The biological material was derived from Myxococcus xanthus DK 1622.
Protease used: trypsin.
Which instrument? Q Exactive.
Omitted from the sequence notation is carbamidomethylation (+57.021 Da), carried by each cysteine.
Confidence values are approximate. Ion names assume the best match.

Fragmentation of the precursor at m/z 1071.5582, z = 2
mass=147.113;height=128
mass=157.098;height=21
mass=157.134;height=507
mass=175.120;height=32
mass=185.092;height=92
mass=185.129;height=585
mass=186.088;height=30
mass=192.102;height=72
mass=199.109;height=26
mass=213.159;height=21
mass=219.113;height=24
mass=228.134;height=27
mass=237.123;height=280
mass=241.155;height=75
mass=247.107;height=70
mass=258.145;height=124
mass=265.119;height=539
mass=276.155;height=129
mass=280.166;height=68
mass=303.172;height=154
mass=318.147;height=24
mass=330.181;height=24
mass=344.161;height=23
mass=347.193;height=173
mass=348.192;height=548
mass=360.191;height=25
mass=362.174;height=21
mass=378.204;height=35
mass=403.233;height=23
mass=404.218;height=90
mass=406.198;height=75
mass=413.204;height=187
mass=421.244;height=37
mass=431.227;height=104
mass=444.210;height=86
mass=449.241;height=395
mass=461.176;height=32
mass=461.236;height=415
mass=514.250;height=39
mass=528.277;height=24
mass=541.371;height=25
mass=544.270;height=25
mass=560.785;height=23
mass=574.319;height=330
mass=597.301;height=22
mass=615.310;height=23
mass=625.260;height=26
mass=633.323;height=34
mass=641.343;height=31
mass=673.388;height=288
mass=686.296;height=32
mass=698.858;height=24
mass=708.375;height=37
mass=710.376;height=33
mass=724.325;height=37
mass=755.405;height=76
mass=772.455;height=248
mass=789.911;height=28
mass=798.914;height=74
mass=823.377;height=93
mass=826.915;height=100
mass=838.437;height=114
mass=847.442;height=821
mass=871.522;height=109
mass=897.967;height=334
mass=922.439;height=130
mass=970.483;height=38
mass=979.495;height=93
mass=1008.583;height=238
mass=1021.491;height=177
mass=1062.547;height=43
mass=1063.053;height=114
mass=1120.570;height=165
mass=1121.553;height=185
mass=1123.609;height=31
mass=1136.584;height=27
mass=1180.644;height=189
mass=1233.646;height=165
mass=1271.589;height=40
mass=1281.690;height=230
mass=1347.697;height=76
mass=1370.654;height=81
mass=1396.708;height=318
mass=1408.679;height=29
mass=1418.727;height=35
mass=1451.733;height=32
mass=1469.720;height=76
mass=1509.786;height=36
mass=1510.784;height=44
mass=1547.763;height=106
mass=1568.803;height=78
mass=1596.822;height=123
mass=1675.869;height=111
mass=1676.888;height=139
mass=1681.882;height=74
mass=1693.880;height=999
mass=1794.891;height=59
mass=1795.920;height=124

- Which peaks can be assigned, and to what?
  147.113 y1, 276.155 y2, 347.193 y3, 461.236 y4, 574.319 y5, 673.388 y6, 772.455 y7, 871.522 y8, 1008.583 y9, 1123.609 y10, 1180.644 y11, 1281.690 y12, 641.343 y12²⁺, 1396.708 y13, 698.858 y13²⁺, 1509.786 y14, 755.405 y14²⁺, 1596.822 y15, 798.914 y15²⁺, 1693.880 y16, 847.442 y16²⁺, 897.967 y17²⁺, 979.495 y18²⁺, 185.129 b2, 348.192 b3, 449.241 b4, 633.323 b6, 1271.589 b12, 1370.654 b13, 1469.720 b14, 1568.803 b15, 1681.882 b16, 1795.920 b17, 258.145 y2-H2O, 444.210 y4-NH3, 789.911 y15-H2O²⁺, 1675.869 y16-H2O, 838.437 y16-H2O²⁺, 970.483 y18-H2O²⁺, 330.181 b3-H2O, 431.227 b4-H2O, 528.277 b5-H2O, 615.310 b6-H2O, 1451.733 b14-H2O, 157.134 a2, 421.244 a4, 1062.547 precursor-H2O²⁺, 1063.053 precursor-NH3²⁺, 157.098 internal PS-CO, 185.092 internal PS, 186.088 internal NA, 199.109 internal TP, 213.159 internal VI, 228.134 internal IN, 237.123 internal YT-CO, 247.107 internal YT-H2O, 265.119 internal YT, 344.161 internal YTP-H2O, 360.191 internal IYT-H2O, 362.174 internal YTP, 378.204 internal IYT, 413.204 internal PSID, 514.250 internal PSIDT, 1510.784 y14 13C

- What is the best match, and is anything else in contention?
  AIYTPSIDTGDHVVVINAEK, 99%

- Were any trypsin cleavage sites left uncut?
  No, none.